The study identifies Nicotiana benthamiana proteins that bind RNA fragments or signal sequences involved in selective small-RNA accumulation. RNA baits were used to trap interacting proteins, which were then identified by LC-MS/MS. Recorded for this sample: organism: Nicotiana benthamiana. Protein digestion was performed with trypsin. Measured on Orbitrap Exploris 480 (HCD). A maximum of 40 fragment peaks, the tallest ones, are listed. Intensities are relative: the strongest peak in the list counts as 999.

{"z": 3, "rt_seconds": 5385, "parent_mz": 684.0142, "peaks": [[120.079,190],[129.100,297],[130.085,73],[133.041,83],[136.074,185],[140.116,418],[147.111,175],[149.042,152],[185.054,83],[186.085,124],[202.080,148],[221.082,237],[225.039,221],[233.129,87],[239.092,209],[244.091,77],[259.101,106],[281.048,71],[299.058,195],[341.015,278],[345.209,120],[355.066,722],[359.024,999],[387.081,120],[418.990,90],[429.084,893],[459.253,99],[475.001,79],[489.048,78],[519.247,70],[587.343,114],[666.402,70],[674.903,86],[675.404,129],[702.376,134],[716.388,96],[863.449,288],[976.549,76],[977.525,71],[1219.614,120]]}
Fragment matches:
y1	147.111
y3	345.209
y4	459.253
y5	587.343
y6	716.388
y7	863.449
y10	1219.614
y12(2+)	702.376
b2	202.080
b3	259.101
y1-18	129.100
y1-17	130.085
b2-17	185.054
internal FEKN	519.247
immonium F	120.079
Ranking:
  SNGQM[Oxidation]LAINEIFEKNPTK (0.99)
PTMs: oxidation on M5
Mass error: +0.3 ppm
Matched intensity: 27%
Backbone bonds with an ion: 10 of 17
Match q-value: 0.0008